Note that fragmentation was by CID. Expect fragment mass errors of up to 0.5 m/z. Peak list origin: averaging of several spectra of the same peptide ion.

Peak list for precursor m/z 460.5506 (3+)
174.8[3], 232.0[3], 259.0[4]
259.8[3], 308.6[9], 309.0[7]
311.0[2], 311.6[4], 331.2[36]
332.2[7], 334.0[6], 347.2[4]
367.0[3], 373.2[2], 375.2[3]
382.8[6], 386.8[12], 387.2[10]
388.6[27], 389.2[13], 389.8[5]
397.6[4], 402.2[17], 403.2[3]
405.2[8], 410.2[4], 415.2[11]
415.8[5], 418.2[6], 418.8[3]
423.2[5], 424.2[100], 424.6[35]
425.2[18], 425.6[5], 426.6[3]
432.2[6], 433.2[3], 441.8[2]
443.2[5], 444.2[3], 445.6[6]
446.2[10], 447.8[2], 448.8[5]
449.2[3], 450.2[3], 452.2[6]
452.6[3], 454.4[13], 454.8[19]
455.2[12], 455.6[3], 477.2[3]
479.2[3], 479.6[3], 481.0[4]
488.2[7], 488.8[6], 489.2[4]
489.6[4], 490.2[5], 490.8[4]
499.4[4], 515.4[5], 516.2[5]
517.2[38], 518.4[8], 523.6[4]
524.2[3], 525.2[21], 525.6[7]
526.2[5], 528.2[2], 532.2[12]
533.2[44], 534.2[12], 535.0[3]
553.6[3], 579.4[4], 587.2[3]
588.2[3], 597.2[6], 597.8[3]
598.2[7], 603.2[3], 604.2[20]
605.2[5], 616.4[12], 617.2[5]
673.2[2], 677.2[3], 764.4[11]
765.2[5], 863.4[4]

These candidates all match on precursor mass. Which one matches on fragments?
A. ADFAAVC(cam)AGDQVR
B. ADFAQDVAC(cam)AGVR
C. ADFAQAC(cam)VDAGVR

Choice C, ADFAQAC(cam)VDAGVR. Per candidate, the matched b and y ions number 12 for A, 11 for B and 18 for C.

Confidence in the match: firm, 99%
Assignments:
ion	m/z
y3	331.2
y4	402.2
y5	517.2
y6	616.4
y6^2	308.6
y7^2	388.6
y8^2	424.2
b4	405.2
b5	533.2
b6	604.2
b7	764.4
b8	863.4
b10^2	525.2
y8-H2O^2	415.2
b4-H2O	387.2
precursor-H2O^3	454.8
y4 13C	403.2
b5 13C	534.2
b6 13C	605.2